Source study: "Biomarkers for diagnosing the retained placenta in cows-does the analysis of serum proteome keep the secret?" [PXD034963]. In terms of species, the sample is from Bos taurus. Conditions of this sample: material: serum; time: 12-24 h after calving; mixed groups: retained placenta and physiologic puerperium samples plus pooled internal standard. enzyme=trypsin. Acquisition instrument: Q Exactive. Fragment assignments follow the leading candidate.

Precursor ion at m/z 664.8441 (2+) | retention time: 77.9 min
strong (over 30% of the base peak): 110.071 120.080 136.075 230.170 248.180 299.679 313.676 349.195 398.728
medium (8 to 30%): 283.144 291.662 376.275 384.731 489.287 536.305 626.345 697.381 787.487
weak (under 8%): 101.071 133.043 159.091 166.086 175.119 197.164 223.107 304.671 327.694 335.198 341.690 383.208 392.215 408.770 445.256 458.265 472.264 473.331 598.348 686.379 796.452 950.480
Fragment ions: {"Imm-H": 110.07, "Imm-F": 120.08, "Imm-Y": 136.08, "y1": 166.09, "y2": 223.11, "whole tag": 230.17, "b5^2+": 349.20, "b6^2+": 398.73, "b7^2+": 472.26, "b3": 489.29, "a4": 598.35, "b4": 626.35, "b5": 697.38, "b6": 796.45}
First choice: (tmt)-GTTHAVFYGF
Conf.: 99%
Modifications: a TMT 6/10/11-plex tag on the N-terminus
Precursor mass error: -2.1 ppm
Explained intensity: 52%
Bond coverage: 7 of 9
Precursor neutral mass: 1327.674 Da
Termini: one end was not made by the enzyme
Order not fixed by the main ion series: G1-T3